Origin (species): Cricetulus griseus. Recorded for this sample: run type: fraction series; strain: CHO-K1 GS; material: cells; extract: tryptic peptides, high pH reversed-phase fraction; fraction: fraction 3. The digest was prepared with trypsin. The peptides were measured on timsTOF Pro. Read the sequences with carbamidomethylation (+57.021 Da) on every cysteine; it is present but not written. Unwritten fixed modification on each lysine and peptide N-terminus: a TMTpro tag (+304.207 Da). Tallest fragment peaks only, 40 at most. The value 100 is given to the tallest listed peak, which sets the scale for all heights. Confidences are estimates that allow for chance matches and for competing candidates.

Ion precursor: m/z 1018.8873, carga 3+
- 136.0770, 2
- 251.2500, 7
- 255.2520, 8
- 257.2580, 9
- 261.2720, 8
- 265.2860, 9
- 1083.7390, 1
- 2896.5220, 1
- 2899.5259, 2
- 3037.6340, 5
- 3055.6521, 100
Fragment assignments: 136.0770 is immonium Y; 1083.7390 is y4
Interpretation: QTIDNSQGAYQEAFNISKK 60%
Measured neutral mass: 3053.640 Da